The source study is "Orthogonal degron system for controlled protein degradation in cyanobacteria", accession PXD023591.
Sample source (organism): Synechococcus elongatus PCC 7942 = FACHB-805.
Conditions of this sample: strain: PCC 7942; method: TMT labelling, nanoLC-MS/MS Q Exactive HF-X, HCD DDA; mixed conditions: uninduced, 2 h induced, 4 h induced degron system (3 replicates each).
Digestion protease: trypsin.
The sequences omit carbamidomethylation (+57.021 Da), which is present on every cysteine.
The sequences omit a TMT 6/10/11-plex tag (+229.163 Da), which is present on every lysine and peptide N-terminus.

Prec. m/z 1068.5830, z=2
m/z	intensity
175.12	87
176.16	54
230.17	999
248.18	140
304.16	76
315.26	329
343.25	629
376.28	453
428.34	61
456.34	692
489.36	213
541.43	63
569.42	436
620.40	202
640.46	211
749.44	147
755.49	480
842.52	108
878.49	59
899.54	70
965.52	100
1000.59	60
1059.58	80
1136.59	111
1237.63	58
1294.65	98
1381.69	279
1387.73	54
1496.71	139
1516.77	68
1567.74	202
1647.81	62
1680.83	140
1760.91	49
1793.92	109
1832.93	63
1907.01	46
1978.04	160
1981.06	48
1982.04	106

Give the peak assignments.
ion	m/z
tag ion	230.17
a1+	315.26
b1+	343.25
y1+	376.28
a2+	428.34
b2+	456.34
y2+	489.36
a3+	541.43
b3+	569.42
y3+	620.40
b4+	640.46
y4+	749.44
b5+	755.49
b6+	842.52
y5+	878.49
b7+	899.54
y6+	965.52
b8+	1000.59
precursor-H2O++	1059.58
y8+	1136.59
y9+	1237.63
y10+	1294.65
y11+	1381.69
b12+	1387.73
y12+	1496.71
b13+	1516.77
y13+	1567.74
b14+	1647.81
y14+	1680.83
y15+	1793.92

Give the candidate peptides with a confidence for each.
ILLADSGTGNSEEMLK, confident, 99%

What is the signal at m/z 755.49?
m/z 755.49 is assigned as b5+, that is, the first 5 residues (ILLAD), charge 1+.